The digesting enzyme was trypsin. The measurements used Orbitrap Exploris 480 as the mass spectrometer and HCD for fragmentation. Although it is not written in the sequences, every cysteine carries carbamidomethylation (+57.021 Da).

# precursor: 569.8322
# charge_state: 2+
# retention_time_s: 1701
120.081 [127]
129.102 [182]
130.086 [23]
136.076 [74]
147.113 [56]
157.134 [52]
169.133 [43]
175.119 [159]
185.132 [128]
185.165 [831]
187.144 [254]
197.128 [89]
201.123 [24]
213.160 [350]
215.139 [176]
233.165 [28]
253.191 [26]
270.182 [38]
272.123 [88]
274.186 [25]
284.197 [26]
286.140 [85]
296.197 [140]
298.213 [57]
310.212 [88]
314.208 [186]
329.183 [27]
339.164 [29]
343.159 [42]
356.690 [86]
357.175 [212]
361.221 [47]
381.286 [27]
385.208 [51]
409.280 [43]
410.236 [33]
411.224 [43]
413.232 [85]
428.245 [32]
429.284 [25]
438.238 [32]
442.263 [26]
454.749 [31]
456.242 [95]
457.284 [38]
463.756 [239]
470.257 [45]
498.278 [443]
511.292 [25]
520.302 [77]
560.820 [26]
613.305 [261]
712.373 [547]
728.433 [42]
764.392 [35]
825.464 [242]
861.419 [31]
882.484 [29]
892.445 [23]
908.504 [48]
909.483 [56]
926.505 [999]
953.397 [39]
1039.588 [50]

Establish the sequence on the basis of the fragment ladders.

Precursor m/z 569.8322 at 2+ works out to 1137.650 Da neutral mass.

Here is the y series, read from the C-terminus and starting from water plus a proton (19.018):
y1 175.119: +156.101 = R
y2 274.186: +99.067 = V
y3 361.221: +87.035 = S
y4 498.278: +137.057 = H
y5 613.305: +115.027 = D
y6 712.373: +99.068 = V
y7 825.464: +113.091 = L/I
y8 926.505: +101.041 = T
y9 1039.588: +113.083 = L/I
The whole peptide (MH+) lies 99.07 above the last y ion, matching V

b ions, from the N-terminus, starting at a proton (1.007):
b2 213.160: +212.153 = a gap that fits L/I + V (order open)
b3 314.208: +101.048 = T

Match = VITIVDHSVR, mass (calc.) = 1137.651 Da. Telling L from I takes more than these masses.

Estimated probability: 0.99
Peak assignments: y1 +R = 175.119 | y2 +V = 274.186 | y3 +S = 361.221 | y4 +H = 498.278 | y5 +D = 613.305 | y6 +V = 712.373 | y6++ = 356.690 | y7 +I = 825.464 | y7++ = 413.232 | y8 +T = 926.505 | y8++ = 463.756 | y9 +I = 1039.588 | y9++ = 520.302 | b2 +VI = 213.160 | b3 +T = 314.208 | y8-NH3 = 909.483 | y8-H2O++ = 454.749 | y9-H2O++ = 511.292 | b3-H2O = 296.197 | b4-H2O = 409.280 | a2 = 185.165 | internal IT-CO = 187.144 | internal IT-H2O = 197.128 | internal IT = 215.139